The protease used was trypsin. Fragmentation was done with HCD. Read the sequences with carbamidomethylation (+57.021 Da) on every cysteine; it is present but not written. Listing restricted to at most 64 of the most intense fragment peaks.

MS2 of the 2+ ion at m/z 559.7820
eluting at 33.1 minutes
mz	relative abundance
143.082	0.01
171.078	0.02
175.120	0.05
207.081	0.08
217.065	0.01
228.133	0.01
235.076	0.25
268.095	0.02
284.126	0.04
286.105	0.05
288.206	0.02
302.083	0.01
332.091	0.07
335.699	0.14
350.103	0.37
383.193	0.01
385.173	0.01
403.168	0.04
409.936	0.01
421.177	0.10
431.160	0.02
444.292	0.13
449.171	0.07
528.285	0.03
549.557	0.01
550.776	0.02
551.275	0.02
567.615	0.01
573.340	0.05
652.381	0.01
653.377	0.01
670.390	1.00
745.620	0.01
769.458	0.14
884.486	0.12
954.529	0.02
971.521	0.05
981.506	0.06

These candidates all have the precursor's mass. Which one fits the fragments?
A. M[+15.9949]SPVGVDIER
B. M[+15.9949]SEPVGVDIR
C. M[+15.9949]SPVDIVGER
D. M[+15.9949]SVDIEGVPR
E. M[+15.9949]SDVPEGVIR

Chosen: E (M[+15.9949]SDVPEGVIR). Matched b and y ions stand at 4 for A, 5 for B, 5 for C, 7 for D and 12 for E.

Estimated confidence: 99%
Assigned peaks:
670.390,y6
350.103,b3
235.076,b2
769.458,y7
335.699,y6++
444.292,y4
884.486,y8
421.177,a4
207.081,a2
332.091,b3-H2O
449.171,b4
286.105,b3-CH4SO
175.120,y1
573.340,y5
971.521,y9
284.126,PEG internal
171.078,b2-CH4SO
288.206,y2
551.275,parent-NH3++
431.160,b4-H2O
550.776,parent-H2O++
385.173,b4-CH4SO
217.065,b2-H2O
652.381,y6-H2O
383.193,VPEG internal